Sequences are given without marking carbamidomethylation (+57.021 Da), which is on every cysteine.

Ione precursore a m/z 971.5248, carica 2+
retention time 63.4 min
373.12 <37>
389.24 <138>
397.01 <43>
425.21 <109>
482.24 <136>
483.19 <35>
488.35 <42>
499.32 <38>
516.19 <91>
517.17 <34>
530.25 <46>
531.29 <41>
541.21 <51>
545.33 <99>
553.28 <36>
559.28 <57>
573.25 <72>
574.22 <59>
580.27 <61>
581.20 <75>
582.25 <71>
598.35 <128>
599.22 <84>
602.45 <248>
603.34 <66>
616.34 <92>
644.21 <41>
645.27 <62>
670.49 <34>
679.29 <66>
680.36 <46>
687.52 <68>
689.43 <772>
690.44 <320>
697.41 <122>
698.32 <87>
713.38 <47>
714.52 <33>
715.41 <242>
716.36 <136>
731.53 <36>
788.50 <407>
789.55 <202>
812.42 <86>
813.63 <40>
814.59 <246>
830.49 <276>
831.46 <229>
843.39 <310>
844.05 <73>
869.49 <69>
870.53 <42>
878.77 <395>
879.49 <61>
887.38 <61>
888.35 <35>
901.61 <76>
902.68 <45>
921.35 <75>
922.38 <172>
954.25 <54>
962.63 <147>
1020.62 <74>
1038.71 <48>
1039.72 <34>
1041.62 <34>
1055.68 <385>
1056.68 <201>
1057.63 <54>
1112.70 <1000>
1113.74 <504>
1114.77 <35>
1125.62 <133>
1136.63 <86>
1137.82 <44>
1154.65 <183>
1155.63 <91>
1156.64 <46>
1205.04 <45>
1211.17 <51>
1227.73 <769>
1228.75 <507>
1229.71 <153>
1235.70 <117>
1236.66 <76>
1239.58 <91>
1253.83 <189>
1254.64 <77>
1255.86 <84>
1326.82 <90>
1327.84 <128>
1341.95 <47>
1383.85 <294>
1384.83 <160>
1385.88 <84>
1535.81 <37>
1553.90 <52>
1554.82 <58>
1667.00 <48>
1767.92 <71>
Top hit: VSAGPFGVDGPGLVSGGVITR
How sure: confident
Modified residues: none
Calculated mass: 1941.0320 Da
Error: +1.6 ppm
Backbone bonds with an ion: 17 of 20
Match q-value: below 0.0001
Measured neutral mass: 1941.035 Da
Order taken from the database: P5-F6, P11-G12, I19-T20
Assignments: {"1112.70": "y12", "689.43": "y7", "1227.73": "y13", "1228.75": "y13+i", "1113.74": "y12+i", "788.50": "y8", "878.77": "y19^2", "1055.68": "y11", "690.44": "y7+i", "843.39": "y18^2", "1383.85": "y15", "830.49": "b9", "602.45": "y6", "814.59": "y17^2", "715.41": "b8", "789.55": "y8+i", "1056.68": "y11+i", "1253.83": "b14", "1154.65": "b13", "922.38": "y20^2", "1384.83": "y15+i", "962.63": "precursor-18^2", "389.24": "y3", "716.36": "b8+i", "598.35": "b7-18", "697.41": "b8-18", "1235.70": "b14-18", "545.33": "y5", "616.34": "b7", "1155.63": "b13+i", "1326.82": "y14", "812.42": "b9-18", "1136.63": "b13-18", "1254.64": "b14+i", "1236.66": "b14-18+i", "901.61": "y9", "1767.92": "b20", "869.49": "b10-18", "687.52": "a8", "603.34": "y6+i", "887.38": "b10", "1554.82": "b18+i", "559.28": "b6", "1553.90": "b18", "1038.71": "y11-17", "902.68": "y9+i", "1137.82": "b13-18+i", "870.53": "b10-18+i", "488.35": "y4", "1535.81": "b18-18", "888.35": "b10+i", "1039.72": "y11-17+i", "1041.62": "b12"}

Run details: Taxon: Cutibacterium granulosum DSM 20700. The proteins underwent trypsin digestion. Spectra were recorded on Orbitrap Fusion Lumos using CID fragmentation. Expect fragment mass errors of up to 0.5 m/z.